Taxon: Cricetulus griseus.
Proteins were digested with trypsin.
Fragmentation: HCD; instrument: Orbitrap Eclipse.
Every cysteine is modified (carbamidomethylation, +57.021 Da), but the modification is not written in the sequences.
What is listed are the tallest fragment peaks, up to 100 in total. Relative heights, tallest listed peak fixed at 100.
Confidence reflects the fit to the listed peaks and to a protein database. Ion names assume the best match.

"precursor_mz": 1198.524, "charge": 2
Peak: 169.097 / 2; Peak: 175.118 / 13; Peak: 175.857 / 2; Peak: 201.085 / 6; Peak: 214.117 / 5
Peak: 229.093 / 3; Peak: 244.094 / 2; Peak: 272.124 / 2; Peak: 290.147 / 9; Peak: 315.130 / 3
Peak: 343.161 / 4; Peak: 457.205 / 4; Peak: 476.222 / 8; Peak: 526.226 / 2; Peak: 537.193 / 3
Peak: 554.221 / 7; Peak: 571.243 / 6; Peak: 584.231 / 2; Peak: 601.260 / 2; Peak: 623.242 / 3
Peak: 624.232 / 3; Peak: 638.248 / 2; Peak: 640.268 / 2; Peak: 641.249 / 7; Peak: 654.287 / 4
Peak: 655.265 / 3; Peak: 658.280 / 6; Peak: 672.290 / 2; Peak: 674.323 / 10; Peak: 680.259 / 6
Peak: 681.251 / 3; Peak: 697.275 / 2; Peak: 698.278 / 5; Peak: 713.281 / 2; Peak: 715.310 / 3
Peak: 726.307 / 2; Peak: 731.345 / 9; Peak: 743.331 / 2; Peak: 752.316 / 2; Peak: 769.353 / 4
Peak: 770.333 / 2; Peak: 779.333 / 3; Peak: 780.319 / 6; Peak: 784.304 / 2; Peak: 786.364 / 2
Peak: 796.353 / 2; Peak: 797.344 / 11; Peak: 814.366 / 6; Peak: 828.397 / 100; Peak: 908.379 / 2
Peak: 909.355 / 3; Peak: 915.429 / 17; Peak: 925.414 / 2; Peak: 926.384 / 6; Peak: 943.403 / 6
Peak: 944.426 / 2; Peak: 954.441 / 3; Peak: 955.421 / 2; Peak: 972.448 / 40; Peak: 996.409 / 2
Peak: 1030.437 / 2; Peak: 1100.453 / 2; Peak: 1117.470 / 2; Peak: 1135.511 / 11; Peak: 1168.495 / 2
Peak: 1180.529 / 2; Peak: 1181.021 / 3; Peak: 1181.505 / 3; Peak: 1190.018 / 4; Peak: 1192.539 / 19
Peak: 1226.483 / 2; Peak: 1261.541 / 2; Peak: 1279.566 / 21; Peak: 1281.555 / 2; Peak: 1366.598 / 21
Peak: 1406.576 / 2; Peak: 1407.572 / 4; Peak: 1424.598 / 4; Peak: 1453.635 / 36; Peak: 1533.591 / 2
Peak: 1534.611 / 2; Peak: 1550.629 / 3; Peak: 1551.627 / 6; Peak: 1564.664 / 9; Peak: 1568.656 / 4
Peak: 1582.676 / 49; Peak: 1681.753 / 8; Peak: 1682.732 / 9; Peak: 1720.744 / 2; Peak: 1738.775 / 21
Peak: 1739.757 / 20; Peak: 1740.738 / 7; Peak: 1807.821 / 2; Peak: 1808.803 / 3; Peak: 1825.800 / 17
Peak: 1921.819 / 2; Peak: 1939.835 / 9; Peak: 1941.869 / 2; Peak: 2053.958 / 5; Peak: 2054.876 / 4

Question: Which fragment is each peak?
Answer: 175.118 y1+; 290.147 y2+; 476.222 y3+; 674.323 y5+; 731.345 y6+; 828.397 y7+; 915.429 y8+; 972.448 y9+; 1135.511 y10+; 1192.539 y11+; 1279.566 y12+; 1366.598 y13+; 1453.635 y14+; 1582.676 y15+; 1681.753 y16+; 1738.775 y17+; 1825.800 y18+; 1939.835 y19+; 214.117 b3+; 343.161 b4+; 457.205 b5+; 571.243 b6+; 658.280 b7+; 715.310 b8+; 814.366 b9+; 943.403 b10+; 1030.437 b11+; 1117.470 b12+; 1261.541 b14+; 1424.598 b15+; 1568.656 b17+; 954.441 y9-H2O+; 955.421 y9-NH3+; 1564.664 y15-H2O+; 1720.744 y17-H2O+; 1807.821 y18-H2O+; 1808.803 y18-NH3+; 1921.819 y19-H2O+; 554.221 b6-NH3+; 640.268 b7-H2O+; 641.249 b7-NH3+; 698.278 b8-NH3+; 796.353 b9-H2O+; 797.344 b9-NH3+; 925.414 b10-H2O+; 926.384 b10-NH3+; 1100.453 b12-NH3+; 1406.576 b15-H2O+; 1407.572 b15-NH3+; 1550.629 b17-H2O+; 1551.627 b17-NH3+; 1190.018 parent-NH3++; 201.085 int. AE; 229.093 int. NN; 244.094 int. EN; 272.124 int. AAE; 315.130 int. AEN; 654.287 int. PGPTWD

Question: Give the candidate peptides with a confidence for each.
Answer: AAAENNSGVESSSGYGSPGPTWDR, 0.99

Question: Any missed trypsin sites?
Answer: It has none.